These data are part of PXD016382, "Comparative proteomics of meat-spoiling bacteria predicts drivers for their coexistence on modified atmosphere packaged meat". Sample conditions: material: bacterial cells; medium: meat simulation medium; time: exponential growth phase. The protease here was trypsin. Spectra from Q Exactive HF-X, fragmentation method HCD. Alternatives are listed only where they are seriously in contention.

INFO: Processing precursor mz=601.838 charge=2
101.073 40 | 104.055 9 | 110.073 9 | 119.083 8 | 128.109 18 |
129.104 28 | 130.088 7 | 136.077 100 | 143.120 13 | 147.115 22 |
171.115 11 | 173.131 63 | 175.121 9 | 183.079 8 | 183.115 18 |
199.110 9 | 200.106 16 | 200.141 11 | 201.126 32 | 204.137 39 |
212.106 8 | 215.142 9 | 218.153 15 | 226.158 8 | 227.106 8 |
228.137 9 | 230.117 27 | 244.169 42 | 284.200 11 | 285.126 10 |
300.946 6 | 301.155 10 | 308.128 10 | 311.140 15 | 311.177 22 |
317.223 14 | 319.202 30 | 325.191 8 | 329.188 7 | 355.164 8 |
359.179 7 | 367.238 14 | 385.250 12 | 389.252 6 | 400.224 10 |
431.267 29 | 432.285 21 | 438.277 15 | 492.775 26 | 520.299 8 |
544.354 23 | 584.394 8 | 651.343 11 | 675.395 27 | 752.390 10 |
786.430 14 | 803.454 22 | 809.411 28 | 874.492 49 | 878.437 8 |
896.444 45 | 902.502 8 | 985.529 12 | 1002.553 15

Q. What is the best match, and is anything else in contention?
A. VTQAQMLNIGK (0.99)

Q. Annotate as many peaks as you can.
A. y1 +K 147.115, y2 +G 204.137, y3 +I 317.223, y4 +N 431.267, y5 +L 544.354, y6 +M 675.395, y7 +Q 803.454, y8 +A 874.492, y9 +Q 1002.553, b2 +VT 201.126, b3 +Q 329.188, b4 +A 400.224, y1-H2O 129.104, y1-NH3 130.088, y7-NH3 786.430, y9-NH3 985.529, b2-H2O 183.115, b3-H2O 311.177, a2 173.131, TQA internal 301.155, MLN internal 359.179, immonium Q 101.073, immonium M 104.055
Further peaks fit a co-eluting peptide: SGYSGTMMLTR [z=2] - y1 175.121, b3 308.128, y4 520.299, y5 651.343, y6 752.390, y7 809.411, y8 896.444